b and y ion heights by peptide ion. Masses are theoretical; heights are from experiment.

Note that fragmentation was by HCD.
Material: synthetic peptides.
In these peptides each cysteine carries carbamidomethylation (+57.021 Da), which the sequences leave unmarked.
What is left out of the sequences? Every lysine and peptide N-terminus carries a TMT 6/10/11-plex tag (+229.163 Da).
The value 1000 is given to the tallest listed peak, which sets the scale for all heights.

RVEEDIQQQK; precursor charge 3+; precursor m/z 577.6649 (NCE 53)
193.639 [300] = b1²⁺
243.174 [30] = b2²⁺
307.695 [490] = b3²⁺
316.700 [30] = y3²⁺
372.216 [340] = b4²⁺
376.276 [510] = y1
380.729 [90] = y4²⁺
386.271 [190] = b1
429.730 [1000] = b5²⁺
485.340 [20] = b2
494.785 [20] = y6²⁺
504.334 [140] = y2
550.301 [20] = b7²⁺
559.306 [10] = y7²⁺
614.382 [90] = b3
632.393 [50] = y3
743.425 [120] = b4
760.451 [30] = y4
858.452 [280] = b5
971.536 [10] = b6

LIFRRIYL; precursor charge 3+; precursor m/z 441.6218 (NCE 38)
132.102 [242] = y1
295.165 [121] = y2
343.254 [1000] = b1
380.258 [132] = b4²⁺
434.264 [44] = y6²⁺
456.338 [505] = b2
458.308 [121] = b5²⁺
490.806 [99] = y7²⁺
564.350 [77] = y4
603.407 [77] = b3
759.508 [22] = b4

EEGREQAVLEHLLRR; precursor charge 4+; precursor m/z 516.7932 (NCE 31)
175.119 [444] = y1
347.727 [889] = y5²⁺
444.304 [111] = y3
488.255 [333] = b2
503.262 [333] = b11³⁺
515.262 [111] = b7²⁺
526.306 [889] = y13³⁺
553.843 [222] = y9²⁺
557.388 [111] = y4
564.796 [111] = b8²⁺
569.320 [111] = y14³⁺
621.338 [222] = b9²⁺
630.685 [444] = b14³⁺
682.394 [111] = y11²⁺
685.859 [1000] = b10²⁺
754.389 [111] = b11²⁺